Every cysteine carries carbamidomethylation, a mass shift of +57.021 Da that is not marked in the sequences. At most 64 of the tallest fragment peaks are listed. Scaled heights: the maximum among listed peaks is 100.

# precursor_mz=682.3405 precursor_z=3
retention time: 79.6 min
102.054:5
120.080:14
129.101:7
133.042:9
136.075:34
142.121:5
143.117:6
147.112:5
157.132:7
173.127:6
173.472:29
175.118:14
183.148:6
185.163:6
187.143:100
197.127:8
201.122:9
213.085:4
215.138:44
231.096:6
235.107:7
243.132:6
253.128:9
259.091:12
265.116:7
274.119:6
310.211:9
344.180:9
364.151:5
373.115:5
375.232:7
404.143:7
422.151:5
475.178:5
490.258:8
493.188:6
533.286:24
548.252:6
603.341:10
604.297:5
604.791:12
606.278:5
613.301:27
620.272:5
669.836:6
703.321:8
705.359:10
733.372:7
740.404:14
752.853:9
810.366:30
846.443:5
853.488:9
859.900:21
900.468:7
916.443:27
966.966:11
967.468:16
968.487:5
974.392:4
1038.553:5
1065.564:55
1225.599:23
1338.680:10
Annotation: [(102.054, "E immonium"), (133.042, "C(cam) immonium"), (136.075, "Y immonium"), (173.127, "internal-LS-28"), (175.118, "y1"), (187.143, "a2"), (197.127, "b2-18"), (201.122, "internal-LS"), (213.085, "internal-PD"), (215.138, "b2"), (231.096, "internal-EE-28"), (235.107, "internal-YA"), (243.132, "internal-LE"), (259.091, "internal-EE"), (274.119, "internal-IC"), (344.180, "b3"), (364.151, "internal-EYA"), (373.115, "internal-CPD"), (375.232, "y3"), (404.143, "internal-EEY-18"), (422.151, "internal-EEY"), (490.258, "y4"), (493.188, "internal-EEYA"), (533.286, "y9^2"), (603.341, "y5"), (604.297, "y10-18^2"), (604.791, "y10-17^2"), (613.301, "y10^2"), (669.836, "y11^2"), (705.359, "y12^2"), (740.404, "y6"), (853.488, "y7"), (1065.564, "y9"), (1225.599, "y10"), (1338.680, "y11")]
Top hit: TLEEYAICPDLHIDLSR
Confidence in the match: 99%
Close rivals: nothing close
Molecular formula: C89H141N23O30S; Theoretical neutral mass: 2043.9935 Da; Error: +3.0 ppm; Share of listed intensity explained: 65%; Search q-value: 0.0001; Measured neutral mass: 2044.000 Da; Residues whose order the peaks leave open: T1-L2, E4-Y5, P9-D10, L15-S16

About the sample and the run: The sample under study is from Labeo rohita. Cleaved with trypsin. Acquisition details: instrument Orbitrap Fusion, fragmentation HCD.